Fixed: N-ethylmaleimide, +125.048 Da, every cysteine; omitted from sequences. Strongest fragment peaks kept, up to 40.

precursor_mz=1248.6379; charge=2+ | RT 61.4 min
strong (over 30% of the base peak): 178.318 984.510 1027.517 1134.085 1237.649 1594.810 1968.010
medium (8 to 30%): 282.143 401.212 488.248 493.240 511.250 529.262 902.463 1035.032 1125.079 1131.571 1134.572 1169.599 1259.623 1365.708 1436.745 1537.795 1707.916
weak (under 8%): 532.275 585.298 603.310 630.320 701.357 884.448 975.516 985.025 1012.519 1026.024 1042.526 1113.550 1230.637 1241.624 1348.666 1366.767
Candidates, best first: {"SAAPTTPYLGTAQPLPASAAAASPER": "very high, 99%"}
Modified residues: none
Monoisotopic mass: 2495.2656 Da
Precursor error: -1.7 ppm
Matched intensity: 87%
Observed mass: 2495.261 Da
Assignments:
* 401.212 = y(3) +PER
* 488.248 = y(4) +S
* 630.320 = y(6) +AA
* 701.357 = y(7) +A
* 1027.517 = y(11)
* 1237.649 = y(13) +PL
* 1365.708 = y(14) +Q
* 1436.745 = y(15) +A
* 1537.795 = y(16) +T
* 1594.810 = y(17) +G
* 1707.916 = y(18) +L
* 1968.010 = y(20) +PY
* 984.510 = y(20)++
* 1035.032 = y(21)++ +T
* 1134.085 = y(23)++ +PT
* 1169.599 = y(24)++ +A
* 529.262 = b(6)
* 902.463 = b(9) +PYL
* 1131.571 = b(12) +GTA
* 1259.623 = b(13) +Q
* 1348.666 = y(14)-NH3
* 975.516 = y(20)-H2O++
* 1026.024 = y(21)-H2O++
* 1125.079 = y(23)-H2O++
* 511.250 = b(6)-H2O
* 884.448 = b(9)-H2O
* 1042.526 = b(11)-H2O
* 1113.550 = b(12)-H2O
* 1241.624 = b(13)-H2O
* 532.275 = internal PYLGT
* 603.310 = internal PYLGTA

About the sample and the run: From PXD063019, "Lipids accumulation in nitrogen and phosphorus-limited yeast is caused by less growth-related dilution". The study's record names Yarrowia lipolytica and Rhodotorula toruloides. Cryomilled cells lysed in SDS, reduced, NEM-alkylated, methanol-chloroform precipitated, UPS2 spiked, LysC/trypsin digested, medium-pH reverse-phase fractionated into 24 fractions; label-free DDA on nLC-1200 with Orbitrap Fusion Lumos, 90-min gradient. Sample details: strain: IFO0880; material: cells; method: label-free data-dependent acquisition, Orbitrap Fusion Lumos. The digesting enzyme was trypsin. Dissociation method: HCD.